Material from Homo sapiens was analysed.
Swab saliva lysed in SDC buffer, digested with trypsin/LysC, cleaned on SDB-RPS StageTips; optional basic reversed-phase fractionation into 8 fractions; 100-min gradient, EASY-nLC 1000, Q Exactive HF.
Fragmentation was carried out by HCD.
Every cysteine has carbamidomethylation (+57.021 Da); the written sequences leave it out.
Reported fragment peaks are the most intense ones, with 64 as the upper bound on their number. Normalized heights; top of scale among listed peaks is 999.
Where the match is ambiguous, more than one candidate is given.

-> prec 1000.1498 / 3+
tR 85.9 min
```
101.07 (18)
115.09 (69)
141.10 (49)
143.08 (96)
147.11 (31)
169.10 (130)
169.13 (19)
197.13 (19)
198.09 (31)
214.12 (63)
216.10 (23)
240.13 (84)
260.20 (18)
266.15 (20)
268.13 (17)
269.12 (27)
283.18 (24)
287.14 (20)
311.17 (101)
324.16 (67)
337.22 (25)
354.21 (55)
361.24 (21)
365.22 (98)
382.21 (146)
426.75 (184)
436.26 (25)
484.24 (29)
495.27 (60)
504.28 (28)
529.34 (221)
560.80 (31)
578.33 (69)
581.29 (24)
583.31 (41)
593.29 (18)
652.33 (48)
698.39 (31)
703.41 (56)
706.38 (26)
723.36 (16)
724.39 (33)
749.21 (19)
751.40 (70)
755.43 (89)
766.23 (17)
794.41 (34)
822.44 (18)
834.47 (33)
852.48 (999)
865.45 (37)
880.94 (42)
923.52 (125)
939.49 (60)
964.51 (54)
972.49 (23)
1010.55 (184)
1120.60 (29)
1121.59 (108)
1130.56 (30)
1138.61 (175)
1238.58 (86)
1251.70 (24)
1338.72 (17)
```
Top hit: (+43.01)-APAPVSEAVCRTSMCSIQSAPPEPATLK
Estimated probability: 90%
Lower-ranked matches: none close
Chemical formula: C125H208N36O43S3
Theoretical neutral mass: 2997.4358 Da
Precursor error: -2.7 ppm
Explained intensity: 66%
From protein: Calpastatin (CAST, P20810)
Protein positions: 399-426
Species: Homo sapiens
Precursor neutral mass: 2997.428 Da
Labelled peaks:
  101.07 imm Q
  141.10 PA-CO internal
  147.11 y1
  169.10 PA internal
  169.13 PV-CO internal
  197.13 PV internal
  198.09 QS-H2O internal
  216.10 QS internal
  260.20 y2
  266.15 PAP internal
  269.12 QSA-H2O internal
  287.14 QSA internal
  324.16 PPE internal
  361.24 y3
  365.22 PAPV internal
  426.75 y8^2
  484.24 PVSEA internal
  529.34 y5
  560.80 y11-H2O^2
  581.29 PAPVSE internal
  583.31 PVSEAV internal
  593.29 PPEPAT internal
  755.43 y7
  834.47 y8-H2O
  852.48 y8
  865.45 b9
  923.52 y9
  1010.55 y10
  1120.60 y11-H2O
  1121.59 y11-NH3
  1138.61 y11
  1251.70 y12
  1338.72 y13